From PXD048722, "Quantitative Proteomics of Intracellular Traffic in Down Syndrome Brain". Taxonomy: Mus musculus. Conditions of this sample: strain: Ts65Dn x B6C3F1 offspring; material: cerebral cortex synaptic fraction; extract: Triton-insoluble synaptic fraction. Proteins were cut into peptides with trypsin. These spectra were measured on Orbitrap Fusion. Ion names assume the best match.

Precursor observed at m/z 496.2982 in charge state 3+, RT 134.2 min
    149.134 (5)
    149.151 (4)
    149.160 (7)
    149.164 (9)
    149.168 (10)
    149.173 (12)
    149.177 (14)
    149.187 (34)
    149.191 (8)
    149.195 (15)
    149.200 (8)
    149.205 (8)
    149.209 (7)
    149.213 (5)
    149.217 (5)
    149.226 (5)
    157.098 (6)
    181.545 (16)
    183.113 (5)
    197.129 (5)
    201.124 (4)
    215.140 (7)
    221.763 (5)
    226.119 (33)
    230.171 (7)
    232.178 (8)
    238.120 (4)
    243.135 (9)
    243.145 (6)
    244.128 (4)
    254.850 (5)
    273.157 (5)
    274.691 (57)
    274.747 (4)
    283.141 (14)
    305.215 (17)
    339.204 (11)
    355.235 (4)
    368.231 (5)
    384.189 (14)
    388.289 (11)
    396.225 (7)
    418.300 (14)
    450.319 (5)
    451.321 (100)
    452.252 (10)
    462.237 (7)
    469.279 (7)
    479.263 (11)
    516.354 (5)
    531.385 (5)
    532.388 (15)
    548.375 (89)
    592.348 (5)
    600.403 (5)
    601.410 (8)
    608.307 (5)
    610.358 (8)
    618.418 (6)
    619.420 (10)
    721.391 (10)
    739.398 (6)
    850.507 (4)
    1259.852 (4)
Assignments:
b3-H2O: 238.120
y2++: 274.691
internal GPQ: 283.141
intact tag: 305.215
internal PQL: 339.204
internal QLL: 355.235
b4: 384.189
internal GPQL: 396.225
y1: 451.321
b5-H2O: 479.263
y2: 548.375
b6-H2O: 592.348
b6: 610.358
b7-H2O: 721.391
b7: 739.398
Proposed peptide: TGPQLLELSPK(+304.21)
Probability: 0.99
Could also be: none found
Chemical formula: C61[13C]7H116N14[15N]2O20; Calculated monoisotopic mass: 1485.8727 Da; Mass error: +0.0 ppm; Bonds covered: 5 of 10; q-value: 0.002; Observed mass: 1485.873 Da